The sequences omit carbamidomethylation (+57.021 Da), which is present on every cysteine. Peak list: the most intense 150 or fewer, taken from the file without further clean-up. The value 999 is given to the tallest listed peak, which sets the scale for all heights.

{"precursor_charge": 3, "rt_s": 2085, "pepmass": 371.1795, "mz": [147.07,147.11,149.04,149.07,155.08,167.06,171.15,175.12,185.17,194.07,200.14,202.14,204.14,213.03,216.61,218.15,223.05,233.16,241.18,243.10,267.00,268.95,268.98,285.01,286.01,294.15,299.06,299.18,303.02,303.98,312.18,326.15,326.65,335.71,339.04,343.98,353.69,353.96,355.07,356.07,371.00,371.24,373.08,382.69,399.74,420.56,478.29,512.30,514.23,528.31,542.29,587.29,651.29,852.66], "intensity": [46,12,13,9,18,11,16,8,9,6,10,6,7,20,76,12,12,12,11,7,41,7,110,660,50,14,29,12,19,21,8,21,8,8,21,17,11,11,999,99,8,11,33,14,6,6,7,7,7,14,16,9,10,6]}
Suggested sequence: EAFIHYM(+15.99)GK [highly likely, 90%]
Precursor mass error: -0.1 ppm; Share of listed intensity explained: 4%; Backbone bonds with an ion: 5 of 8; Stretches of unproven order: E1-F3, Y6-M7
Identified fragments:
m/z 147.11: y1
m/z 204.14: y2
m/z 514.23: y4
m/z 651.29: y5
m/z 326.15: y5++
m/z 382.69: y6++
m/z 587.29: y5-CH4SO
m/z 294.15: y5-CH4SO++
m/z 326.65: y5++ M+1

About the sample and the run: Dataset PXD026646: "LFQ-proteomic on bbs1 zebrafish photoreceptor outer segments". Sample source (organism): Danio rerio. Conditions of this sample: material: photoreceptor outer segments (retina); genotype: bbs1 knockout; time: adult, 5 months; extract: sucrose gradient enriched outer segments. The protein sample was treated with trypsin for digestion. How were the spectra acquired? On Q Exactive HF, using HCD.